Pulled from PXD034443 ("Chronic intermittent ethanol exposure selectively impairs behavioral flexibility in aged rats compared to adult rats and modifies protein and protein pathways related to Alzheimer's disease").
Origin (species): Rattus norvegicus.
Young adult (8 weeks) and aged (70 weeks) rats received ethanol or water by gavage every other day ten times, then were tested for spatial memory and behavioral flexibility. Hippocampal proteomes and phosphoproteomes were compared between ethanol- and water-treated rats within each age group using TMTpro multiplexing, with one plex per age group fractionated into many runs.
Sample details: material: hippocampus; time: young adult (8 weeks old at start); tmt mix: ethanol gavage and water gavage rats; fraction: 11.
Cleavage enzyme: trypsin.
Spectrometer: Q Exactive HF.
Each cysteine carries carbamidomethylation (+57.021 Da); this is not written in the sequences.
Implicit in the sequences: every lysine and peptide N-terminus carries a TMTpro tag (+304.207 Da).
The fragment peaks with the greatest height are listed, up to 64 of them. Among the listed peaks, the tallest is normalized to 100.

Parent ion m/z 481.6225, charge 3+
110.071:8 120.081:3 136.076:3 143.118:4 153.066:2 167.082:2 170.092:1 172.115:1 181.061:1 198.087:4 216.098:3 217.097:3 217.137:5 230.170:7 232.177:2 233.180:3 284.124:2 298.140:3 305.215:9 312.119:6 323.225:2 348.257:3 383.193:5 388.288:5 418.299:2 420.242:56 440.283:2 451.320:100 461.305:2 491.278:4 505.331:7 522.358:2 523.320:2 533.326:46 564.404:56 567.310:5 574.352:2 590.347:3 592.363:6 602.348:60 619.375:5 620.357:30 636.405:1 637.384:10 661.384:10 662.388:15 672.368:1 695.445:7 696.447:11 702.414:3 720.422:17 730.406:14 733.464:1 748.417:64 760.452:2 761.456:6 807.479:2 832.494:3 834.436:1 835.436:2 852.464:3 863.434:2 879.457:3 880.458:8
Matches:
1. DLSQMLK, 0.75
2. DLSQMIK, 0.25
Mass alone cannot separate the I and L versions.
Ion assignments, assuming the first: int SQ-H2O 198.087, int SQ 216.098, intact tag 305.215, b1 420.242, y1 451.320, a2 505.331, b2 533.326, y2 564.404, a3 592.363, b3-H2O 602.348, b3 620.357, y3 695.445, a4 720.422, b4-H2O 730.406, b4 748.417, b5 879.457